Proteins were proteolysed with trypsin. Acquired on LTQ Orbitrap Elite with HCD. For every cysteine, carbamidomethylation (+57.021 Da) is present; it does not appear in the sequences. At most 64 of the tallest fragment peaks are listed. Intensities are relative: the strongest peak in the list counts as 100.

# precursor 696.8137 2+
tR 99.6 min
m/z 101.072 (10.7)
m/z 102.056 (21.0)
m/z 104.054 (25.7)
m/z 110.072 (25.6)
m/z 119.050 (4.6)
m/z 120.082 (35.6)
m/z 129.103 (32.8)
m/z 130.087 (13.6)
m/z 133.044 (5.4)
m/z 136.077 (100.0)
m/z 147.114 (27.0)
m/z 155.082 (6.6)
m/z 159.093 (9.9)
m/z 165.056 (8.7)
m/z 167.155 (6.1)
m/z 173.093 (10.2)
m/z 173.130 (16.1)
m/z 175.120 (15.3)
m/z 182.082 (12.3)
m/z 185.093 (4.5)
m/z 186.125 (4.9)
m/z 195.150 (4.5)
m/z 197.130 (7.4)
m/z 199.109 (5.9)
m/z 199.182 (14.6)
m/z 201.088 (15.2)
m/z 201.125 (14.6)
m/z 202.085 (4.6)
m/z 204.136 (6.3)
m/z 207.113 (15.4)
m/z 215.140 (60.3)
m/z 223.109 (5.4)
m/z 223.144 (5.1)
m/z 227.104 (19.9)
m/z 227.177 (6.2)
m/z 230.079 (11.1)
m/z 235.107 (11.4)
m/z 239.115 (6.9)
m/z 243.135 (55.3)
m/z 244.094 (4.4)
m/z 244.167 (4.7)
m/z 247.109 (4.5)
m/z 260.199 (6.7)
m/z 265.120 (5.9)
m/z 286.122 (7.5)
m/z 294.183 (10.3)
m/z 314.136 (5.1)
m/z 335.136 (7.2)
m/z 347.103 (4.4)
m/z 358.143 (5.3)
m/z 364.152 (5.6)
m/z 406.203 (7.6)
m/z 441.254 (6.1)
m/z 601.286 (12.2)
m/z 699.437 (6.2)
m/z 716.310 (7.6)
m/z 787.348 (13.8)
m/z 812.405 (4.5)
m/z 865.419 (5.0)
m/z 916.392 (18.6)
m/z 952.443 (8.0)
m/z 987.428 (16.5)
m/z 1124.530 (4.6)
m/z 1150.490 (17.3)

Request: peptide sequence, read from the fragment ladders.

Precursor neutral mass is 1391.613 Da (m/z 696.8137, charge state 2+).

y series, read from the C-terminus, starting from water plus a proton (19.018):
y1 147.114: +128.096 = K
y2 294.183: +147.069 = F
y3 441.254: +147.071 = F
y4 601.286: +160.032 = C(+57.02)
y5 716.310: +115.024 = D
y6 787.348: +71.038 = A
y7 916.392: +129.044 = E
y8 987.428: +71.036 = A
y9 1150.490: +163.062 = Y
Spacing between the final y ion and MH+: 242.13 = a gap consistent with E + L/I, or K + N

Start at 1.007 (a proton) and follow the b series from the N-terminus:
b2 243.135: +242.128 = a gap consistent with E + L/I, or K + N
b3 406.203: +163.068 = Y

These steps get as far as (242.128 Da)YAEADCFFK, leaving the gaps open.

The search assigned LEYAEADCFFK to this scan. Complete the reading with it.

LE accounts for the 242.128 gap (calc. 242.127).
The whole peptide comes to 1391.607 Da, against 1391.613 measured.

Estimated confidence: almost certain
Peaks accounted for:
102.056,imm E
120.082,imm F
129.103,y1-H2O
130.087,y1-NH3
133.044,imm C(cam)
136.077,imm Y
147.114,y1
173.093,int AE-CO
201.088,int AE
207.113,int YA-CO
215.140,a2
235.107,int YA
243.135,b2
294.183,y2
347.103,int ADC
364.152,int EYA
406.203,b3
441.254,y3
601.286,y4
716.310,y5
787.348,y6
916.392,y7
987.428,y8
1150.490,y9